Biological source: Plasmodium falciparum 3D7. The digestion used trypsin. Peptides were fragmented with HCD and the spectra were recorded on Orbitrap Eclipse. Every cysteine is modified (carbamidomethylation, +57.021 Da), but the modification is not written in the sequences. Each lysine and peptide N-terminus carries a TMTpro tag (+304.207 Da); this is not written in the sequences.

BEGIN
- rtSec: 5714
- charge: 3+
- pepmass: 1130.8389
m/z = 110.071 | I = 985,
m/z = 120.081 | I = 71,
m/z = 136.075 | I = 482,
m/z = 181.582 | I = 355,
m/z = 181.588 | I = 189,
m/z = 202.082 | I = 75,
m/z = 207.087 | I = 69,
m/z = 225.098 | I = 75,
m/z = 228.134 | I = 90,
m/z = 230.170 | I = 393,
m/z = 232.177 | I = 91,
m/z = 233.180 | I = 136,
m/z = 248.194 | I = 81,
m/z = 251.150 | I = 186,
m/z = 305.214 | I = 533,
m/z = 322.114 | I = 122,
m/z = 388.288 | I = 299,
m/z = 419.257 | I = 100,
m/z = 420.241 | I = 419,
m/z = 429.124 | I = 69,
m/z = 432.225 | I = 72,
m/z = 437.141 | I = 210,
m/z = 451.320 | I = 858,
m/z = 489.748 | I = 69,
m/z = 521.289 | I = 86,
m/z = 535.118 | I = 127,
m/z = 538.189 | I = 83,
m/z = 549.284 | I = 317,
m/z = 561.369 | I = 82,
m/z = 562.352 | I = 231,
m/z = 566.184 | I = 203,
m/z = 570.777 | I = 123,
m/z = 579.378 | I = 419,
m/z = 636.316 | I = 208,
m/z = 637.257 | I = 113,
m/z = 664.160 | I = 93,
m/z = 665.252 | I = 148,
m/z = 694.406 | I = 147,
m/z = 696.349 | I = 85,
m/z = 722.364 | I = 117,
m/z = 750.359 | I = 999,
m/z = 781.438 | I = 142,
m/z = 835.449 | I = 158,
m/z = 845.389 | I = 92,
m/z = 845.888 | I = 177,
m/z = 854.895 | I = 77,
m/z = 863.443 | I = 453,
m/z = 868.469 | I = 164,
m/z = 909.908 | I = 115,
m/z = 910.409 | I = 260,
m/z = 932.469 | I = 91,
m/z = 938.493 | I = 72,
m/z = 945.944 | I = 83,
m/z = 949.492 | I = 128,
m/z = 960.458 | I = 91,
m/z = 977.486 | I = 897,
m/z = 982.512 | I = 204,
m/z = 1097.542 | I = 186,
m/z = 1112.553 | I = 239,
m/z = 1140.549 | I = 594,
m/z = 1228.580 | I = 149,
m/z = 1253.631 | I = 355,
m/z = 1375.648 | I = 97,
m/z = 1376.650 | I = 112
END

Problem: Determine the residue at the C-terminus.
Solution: Lysine, written K.

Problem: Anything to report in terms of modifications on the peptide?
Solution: Yes, modified as follows: phosphorylation on S10.

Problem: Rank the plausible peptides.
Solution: DESNLNYLHS[Phospho]DDEVFMDNSSDQK
Reliability: near certain

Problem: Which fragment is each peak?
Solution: y1 = 451.320, y2 = 579.378, y3 = 694.406, y4 = 781.438, y5 = 868.469, y6 = 982.512, y7 = 1097.542, y8 = 1228.580, y9 = 1375.648, b1 = 420.241, b2 = 549.284, b3 = 636.316, b4 = 750.359, b5 = 863.443, b6 = 977.486, b7 = 1140.549, b8 = 1253.631, y2-H2O = 561.369, y2-NH3 = 562.352, b6-NH3 = 960.458, b12-H3PO4++ = 845.389, b13-H3PO4++ = 909.908, a2 = 521.289, a4 = 722.364, a5 = 835.449, a6 = 949.492, a7 = 1112.553, SN internal = 202.082, NL internal = 228.134, LH internal = 251.150, HS[Phospho]DD internal = 535.118, imm(H) = 110.071, imm(F) = 120.081, imm(Y) = 136.075, intact tag = 305.214, b12-H3PO4++ iso1 = 845.888, y9 iso1 = 1376.650

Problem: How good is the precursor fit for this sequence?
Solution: The deviation from the calculated m/z of 1130.8370 is +1.7 ppm.